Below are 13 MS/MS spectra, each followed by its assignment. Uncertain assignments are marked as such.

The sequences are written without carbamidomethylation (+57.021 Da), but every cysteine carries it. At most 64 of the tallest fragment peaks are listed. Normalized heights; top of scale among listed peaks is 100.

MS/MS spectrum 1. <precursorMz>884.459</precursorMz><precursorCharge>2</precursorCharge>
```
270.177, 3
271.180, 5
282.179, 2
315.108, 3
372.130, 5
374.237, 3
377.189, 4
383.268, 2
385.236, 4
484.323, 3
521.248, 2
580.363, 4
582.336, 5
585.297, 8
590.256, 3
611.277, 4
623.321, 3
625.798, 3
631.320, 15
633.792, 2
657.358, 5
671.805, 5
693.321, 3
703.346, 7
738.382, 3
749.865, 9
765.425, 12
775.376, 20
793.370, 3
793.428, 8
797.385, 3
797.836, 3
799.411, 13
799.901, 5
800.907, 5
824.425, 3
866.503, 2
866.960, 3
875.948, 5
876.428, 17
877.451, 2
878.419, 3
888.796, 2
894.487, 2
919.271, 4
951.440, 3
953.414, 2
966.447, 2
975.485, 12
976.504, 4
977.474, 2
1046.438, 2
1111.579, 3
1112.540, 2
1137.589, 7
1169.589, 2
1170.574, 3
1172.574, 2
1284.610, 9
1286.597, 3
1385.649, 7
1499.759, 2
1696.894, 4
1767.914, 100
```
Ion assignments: parent 1767.914 | y8 775.376 | y9 876.428 | y6 631.320 | y16(2+) 799.411 | y10 975.485 | a8 765.425 | y13 1284.610 | y15(2+) 749.865 | b8 793.428 | y12(2+) 585.297 | b12 1137.589 | y14 1385.649 | parent-NH3(2+) 875.948 | y17 1696.894 | y4 374.237 | b3 270.177 | y14(2+) 693.321 | b4 383.268 | y13-H2O(2+) 633.792 | y12 1169.589 | y11 1112.540
Proposed peptide: AVVITDGHVTGSPCGGIK (0.99)
Explained intensity: 66%

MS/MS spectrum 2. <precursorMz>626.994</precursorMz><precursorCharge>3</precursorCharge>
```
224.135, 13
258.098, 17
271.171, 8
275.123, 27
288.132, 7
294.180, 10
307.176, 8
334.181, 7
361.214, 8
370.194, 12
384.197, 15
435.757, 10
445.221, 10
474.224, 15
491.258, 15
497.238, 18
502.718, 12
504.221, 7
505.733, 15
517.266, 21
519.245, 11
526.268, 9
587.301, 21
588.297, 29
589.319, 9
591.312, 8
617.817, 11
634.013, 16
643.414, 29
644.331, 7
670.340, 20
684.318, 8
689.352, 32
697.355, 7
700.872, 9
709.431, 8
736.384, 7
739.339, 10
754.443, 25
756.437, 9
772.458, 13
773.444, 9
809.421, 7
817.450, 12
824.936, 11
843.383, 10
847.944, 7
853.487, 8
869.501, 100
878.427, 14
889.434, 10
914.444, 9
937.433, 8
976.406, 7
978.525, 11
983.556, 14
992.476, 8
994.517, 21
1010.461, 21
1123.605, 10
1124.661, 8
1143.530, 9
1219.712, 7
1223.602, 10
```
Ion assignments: y7 869.501 | y5 643.414 | b2 275.123 | y6-H2O 754.443 | b6 587.301 | b10 1010.461 | b7 670.340 | b10-NH3(2+) 497.238 | b8(2+) 384.197 | b10(2+) 505.733 | b9-H2O 878.427 | y8 983.556 | y6 772.458 | b3-H2O 370.194 | b4 445.221 | b10-H2O 992.476 | y2-NH3 271.171
Proposed peptide: HHLGAAT[Dehydrated]PENPEIELLR (0.75); else HHLGAATPE[Dehydrated]NPEIELLR (0.15)

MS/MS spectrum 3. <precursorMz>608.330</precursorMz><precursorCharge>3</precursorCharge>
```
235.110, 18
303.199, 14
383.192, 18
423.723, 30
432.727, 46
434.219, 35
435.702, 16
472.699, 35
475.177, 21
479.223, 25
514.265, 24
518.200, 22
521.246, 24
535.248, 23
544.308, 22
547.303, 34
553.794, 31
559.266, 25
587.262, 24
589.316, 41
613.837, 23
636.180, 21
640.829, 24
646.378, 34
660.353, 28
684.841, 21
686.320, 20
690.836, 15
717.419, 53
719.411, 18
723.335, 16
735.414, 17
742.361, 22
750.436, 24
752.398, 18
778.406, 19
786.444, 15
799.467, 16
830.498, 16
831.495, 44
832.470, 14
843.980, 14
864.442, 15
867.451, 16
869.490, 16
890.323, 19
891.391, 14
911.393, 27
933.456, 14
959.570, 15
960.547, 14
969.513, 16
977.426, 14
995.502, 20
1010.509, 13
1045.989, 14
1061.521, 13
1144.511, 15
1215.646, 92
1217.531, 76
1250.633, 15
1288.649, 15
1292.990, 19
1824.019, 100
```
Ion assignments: y7 717.419 | b7(2+) 432.727 | b10(2+) 589.316 | y4 434.219 | y5 547.303 | y6 646.378 | b9(2+) 553.794 | b7-H2O(2+) 423.723 | y14-NH3(2+) 778.406 | b6 735.414 | y8 830.498 | b7 864.442
Proposed peptide: HLQN[Deamidated]LKEEIAVLSAEK (0.60); else HLQ[Deamidated]NLKEEIAVLSAEK (0.10)

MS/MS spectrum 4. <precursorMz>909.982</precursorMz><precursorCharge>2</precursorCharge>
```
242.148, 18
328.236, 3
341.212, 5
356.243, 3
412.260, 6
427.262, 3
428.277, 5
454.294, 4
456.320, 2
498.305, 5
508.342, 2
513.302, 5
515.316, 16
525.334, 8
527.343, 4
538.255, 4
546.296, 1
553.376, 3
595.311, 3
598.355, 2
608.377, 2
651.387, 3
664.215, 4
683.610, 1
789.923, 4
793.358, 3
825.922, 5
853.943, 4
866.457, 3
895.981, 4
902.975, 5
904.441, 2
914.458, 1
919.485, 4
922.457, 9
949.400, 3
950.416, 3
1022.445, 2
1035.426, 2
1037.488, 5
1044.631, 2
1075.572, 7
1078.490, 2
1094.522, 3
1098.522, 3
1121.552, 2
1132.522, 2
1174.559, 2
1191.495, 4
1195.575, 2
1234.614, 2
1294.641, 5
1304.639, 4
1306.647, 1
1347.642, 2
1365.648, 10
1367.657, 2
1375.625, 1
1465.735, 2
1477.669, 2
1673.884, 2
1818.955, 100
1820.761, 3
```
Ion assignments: parent 1818.955 | b3 242.148 | y5 515.316 | y14 1365.648 | b6 525.334 | b12 1075.572 | y13 1294.641 | y10 1037.488 | b14 1304.639 | b10 919.485 | b5 454.294 | y11 1094.522 | y14-H2O 1347.642 | y12 1195.575
Proposed peptide: LGAIVAVTGDGVNDSPALK plus a sodium ion in place of a proton (+21.982 Da), site not determined (0.90)

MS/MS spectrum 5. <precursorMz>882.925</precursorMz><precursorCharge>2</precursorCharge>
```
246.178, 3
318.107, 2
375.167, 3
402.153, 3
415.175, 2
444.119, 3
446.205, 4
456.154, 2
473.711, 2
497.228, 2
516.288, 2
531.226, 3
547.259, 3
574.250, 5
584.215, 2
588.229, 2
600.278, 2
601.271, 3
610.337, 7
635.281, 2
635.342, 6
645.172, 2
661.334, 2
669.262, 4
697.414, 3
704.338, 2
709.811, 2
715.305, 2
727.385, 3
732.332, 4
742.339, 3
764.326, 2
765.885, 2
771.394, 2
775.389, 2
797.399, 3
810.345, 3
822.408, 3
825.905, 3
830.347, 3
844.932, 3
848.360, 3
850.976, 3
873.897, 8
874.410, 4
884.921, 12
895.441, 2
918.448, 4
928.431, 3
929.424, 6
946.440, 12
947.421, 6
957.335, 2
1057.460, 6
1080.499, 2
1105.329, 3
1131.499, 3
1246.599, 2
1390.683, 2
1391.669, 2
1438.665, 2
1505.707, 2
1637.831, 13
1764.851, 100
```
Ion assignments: parent 1764.851 | b9 946.440 | y5 635.342 | b4 446.205 | parent-NH3(2+) 874.410 | b7 732.332 | b5 547.259 | b9-H2O 928.431 | y2 246.178 | b3 375.167 | b6-NH3 601.271 | b8-NH3 830.347 | b6-H2O 600.278 | y14 1505.707 | a7 704.338 | b8-H2O(2+) 415.175 | b7-NH3 715.305 | y13 1390.683 | b9(2+) 473.711
Proposed peptide: KMDATANDVPSPYEVK (0.99)
Explained intensity: 51%

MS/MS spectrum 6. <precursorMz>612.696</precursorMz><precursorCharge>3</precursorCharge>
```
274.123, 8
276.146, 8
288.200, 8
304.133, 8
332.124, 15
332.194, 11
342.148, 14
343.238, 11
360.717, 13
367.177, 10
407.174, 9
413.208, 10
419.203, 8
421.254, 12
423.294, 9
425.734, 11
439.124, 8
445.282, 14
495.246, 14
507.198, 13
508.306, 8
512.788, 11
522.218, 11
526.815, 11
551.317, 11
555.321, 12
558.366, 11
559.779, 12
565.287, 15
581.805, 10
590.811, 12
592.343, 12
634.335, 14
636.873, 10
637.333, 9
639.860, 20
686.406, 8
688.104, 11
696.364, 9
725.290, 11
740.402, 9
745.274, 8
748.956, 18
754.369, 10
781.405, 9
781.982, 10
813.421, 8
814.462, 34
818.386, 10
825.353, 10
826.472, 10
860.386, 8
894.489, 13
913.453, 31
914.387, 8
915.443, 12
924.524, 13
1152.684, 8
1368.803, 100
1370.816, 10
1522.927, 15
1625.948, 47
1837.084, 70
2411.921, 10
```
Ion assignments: y13 1368.803 | y15 1625.948 | b11(2+) 639.860 | y14(2+) 748.956 | y5 445.282 | y4 332.194 | y6 558.366
Proposed peptide: [Delta:H(2)C(2)]-ALEKPERPFLAILGGAK (0.35)

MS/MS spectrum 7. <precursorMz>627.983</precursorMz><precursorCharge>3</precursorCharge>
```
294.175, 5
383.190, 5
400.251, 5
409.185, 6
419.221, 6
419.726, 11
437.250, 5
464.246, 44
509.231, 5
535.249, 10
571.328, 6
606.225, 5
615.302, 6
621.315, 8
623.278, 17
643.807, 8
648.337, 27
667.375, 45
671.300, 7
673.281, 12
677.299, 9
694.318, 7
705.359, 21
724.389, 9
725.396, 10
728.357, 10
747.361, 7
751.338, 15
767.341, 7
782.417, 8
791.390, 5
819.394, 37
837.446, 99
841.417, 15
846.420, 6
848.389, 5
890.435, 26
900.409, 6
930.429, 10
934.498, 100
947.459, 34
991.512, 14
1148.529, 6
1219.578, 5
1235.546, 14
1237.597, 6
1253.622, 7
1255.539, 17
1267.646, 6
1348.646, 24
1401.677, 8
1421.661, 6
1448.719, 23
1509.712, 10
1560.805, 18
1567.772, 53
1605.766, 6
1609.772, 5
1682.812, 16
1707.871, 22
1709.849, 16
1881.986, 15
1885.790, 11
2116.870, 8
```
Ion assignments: y10 1348.646 | b12 1448.719 | y13 1707.871 | y12 1560.805 | y9 1235.546 | parent-H2O(3+) 621.315 | y8 1148.529 | y6 848.389
Proposed peptide: ATFLVISHYQCKEQR at M+2 (0.35)

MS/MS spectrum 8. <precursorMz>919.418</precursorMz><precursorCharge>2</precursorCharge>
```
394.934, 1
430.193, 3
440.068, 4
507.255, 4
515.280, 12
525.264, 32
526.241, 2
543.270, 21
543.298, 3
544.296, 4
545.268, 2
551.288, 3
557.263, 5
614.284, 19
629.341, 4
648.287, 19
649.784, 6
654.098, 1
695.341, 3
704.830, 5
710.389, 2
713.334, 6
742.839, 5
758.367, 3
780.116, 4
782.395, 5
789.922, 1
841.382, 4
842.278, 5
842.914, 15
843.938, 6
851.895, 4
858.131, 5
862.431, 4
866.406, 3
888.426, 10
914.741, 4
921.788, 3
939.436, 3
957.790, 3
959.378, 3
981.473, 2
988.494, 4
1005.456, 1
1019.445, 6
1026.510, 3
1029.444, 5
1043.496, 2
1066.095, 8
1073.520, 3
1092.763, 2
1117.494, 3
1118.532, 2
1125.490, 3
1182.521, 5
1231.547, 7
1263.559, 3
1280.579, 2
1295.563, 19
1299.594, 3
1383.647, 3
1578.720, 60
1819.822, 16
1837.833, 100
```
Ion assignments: parent 1837.833 | y16 1578.720 | b6-H2O 525.264 | b6 543.270 | y13(2+) 648.287 | y13 1295.563 | y6 614.284 | a6 515.280 | b8 713.334 | y14(2+) 704.830 | y5 557.263 | y12 1182.521 | b5 430.193 | b14-H2O 1263.559 | b8-H2O 695.341 | b10 939.436 | y11 1125.490
Proposed peptide: TGTP[Oxidation]GLP[Oxidation]GP[Oxidation]P[Oxidation]GPMGPP[Oxidation]GDR (0.20); else TGTP[Oxidation]GLP[Oxidation]GPP[Oxidation]GPM[Oxidation]GPP[Oxidation]GDR (0.10); else TGTP[Oxidation]GLP[Oxidation]GPP[Oxidation]GP[Oxidation]MGPP[Oxidation]GDR (0.05)

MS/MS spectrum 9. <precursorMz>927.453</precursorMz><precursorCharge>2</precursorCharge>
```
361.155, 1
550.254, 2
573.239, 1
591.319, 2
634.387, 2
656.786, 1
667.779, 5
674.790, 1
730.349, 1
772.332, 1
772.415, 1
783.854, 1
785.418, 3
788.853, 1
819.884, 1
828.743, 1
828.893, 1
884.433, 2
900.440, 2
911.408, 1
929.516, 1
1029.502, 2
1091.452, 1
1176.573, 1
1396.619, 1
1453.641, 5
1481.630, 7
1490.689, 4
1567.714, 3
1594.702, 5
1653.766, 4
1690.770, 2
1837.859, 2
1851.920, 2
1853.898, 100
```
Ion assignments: parent 1853.898 | b12 1481.630 | b13 1594.702 | b11(2+) 667.779 | y13 1653.766 | y12 1490.689 | y6 785.418 | y7 900.440 | y8 1029.502 | y5 634.387 | b5 550.254 | b14-NH3 1690.770 | y9 1176.573 | b13-H2O(2+) 788.853
Proposed peptide: SIYGEKFEDENFILK and a sodium ion in place of a proton (+21.982 Da), position not fixed by the fragments (0.90)

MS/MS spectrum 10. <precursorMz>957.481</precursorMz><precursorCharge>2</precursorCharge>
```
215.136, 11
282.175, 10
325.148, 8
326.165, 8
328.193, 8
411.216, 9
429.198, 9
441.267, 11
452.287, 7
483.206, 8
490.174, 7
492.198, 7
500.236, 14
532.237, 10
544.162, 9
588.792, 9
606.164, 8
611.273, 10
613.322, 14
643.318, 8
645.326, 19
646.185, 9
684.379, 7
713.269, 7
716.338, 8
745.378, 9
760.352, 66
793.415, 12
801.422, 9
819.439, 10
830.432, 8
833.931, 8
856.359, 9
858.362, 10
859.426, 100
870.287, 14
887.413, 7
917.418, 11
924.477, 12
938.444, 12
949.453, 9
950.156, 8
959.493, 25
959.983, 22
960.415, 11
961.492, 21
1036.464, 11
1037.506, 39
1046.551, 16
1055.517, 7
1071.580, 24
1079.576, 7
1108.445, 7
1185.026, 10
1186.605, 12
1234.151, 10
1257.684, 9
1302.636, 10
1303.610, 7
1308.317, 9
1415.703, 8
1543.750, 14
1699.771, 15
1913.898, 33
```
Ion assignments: y7 859.426 | y6 760.352 | b9-H2O 1037.506 | y9 1071.580 | y5 645.326 | b5 613.322 | b4 500.236 | y13 1543.750 | y10 1186.605 | b8-H2O 938.444 | a2 215.136 | y4 532.237 | b4-NH3 483.206 | b9 1055.517
Proposed peptide: LQ[Deamidated]QELDDLVVDLDNQR (0.85); else LQQ[Deamidated]ELDDLVVDLDNQR (0.10)
Explained intensity: 40%

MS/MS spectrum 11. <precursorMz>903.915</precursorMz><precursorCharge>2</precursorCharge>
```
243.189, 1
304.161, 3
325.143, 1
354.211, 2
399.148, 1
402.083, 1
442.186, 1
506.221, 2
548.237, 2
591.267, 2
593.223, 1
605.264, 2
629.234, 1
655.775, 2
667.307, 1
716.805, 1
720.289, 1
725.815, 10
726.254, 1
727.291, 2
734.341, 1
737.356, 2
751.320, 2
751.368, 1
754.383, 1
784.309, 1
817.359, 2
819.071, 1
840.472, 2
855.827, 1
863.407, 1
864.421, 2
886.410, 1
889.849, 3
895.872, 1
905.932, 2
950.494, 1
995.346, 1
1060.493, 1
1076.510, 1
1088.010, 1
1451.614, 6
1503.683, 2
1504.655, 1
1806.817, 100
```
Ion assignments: parent 1806.817 | y2 304.161 | b5 591.267 | y4 605.264 | b13 1503.683 | y5 720.289
Proposed peptide: IKDPDAAKPEDWDER with a sodium ion in place of a proton (+21.982 Da) (unlocalised) (0.30)

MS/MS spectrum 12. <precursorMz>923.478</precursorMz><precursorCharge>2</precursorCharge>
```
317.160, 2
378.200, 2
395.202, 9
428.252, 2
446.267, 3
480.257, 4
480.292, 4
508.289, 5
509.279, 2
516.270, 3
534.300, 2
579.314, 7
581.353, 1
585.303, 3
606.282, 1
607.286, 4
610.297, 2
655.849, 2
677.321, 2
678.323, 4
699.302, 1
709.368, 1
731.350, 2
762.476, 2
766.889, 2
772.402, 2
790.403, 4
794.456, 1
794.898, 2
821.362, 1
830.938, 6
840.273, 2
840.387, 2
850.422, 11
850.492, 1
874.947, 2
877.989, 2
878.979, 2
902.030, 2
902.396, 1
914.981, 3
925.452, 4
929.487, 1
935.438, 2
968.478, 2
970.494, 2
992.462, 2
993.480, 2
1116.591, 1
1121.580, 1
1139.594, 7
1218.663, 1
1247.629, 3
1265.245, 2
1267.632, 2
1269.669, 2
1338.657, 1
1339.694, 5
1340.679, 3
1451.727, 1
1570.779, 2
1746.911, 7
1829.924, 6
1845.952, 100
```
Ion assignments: b17(2+) 850.422 | b4 395.202 | b6 579.314 | y17 1746.911 | b5 508.289 | y7 790.403 | a5 480.292 | parent-NH3(2+) 914.981 | y4 446.267 | b12(2+) 585.303 | y4-H2O 428.252 | y12 1267.632 | y7-H2O 772.402 | b16 1570.779 | y6 677.321 | y13 1338.657 | y11 1116.591 | y9-NH3 929.487 | y5 606.282 | y14 1451.727
Proposed peptide: VSHALAEGLGVIACIGEK with a sodium ion in place of a proton (+21.982 Da) (unlocalised) (0.90)

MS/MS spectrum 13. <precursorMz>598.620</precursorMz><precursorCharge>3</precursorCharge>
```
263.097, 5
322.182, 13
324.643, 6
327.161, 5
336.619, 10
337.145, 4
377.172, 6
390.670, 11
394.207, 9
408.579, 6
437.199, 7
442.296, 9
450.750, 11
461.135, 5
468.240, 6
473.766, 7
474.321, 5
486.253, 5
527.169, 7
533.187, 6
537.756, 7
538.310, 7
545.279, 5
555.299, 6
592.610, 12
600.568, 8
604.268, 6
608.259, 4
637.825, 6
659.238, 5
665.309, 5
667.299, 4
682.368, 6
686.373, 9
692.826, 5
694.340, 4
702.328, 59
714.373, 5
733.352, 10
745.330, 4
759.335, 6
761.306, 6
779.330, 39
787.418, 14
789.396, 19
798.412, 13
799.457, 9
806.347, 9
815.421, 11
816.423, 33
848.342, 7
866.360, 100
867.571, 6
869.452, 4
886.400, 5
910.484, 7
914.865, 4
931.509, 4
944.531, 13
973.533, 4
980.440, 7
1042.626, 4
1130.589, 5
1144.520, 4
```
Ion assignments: y8 866.360 | b6 702.328 | y7 779.330 | y14(2+) 789.396 | a7 787.418 | y2 322.182 | parent-H2O(3+) 592.610 | b7 815.421 | y8-H2O 848.342 | y10-H2O(2+) 537.756 | b8-H2O 910.484 | y7-H2O 761.306 | int(DLEK) 486.253
Proposed peptide: TDLEKDIISDT[Dehydrated]SGDFR (0.10); else TDLEKDIISD[Dehydrated]TSGDFR (0.10); else TDLEKDIISDTSGD[Dehydrated]FR (0.10); else TDLEKDIISDTS[Dehydrated]GDFR (0.05)

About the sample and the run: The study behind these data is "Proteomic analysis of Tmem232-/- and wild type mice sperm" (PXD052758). The sample was taken from Mus musculus. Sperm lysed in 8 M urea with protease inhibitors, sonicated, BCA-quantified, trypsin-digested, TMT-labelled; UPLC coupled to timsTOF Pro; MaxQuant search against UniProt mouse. Protein digestion was performed with trypsin. Measured on timsTOF Pro. Processing: isotope clusters collapsed and converted to charge 1; other peaks left as measured.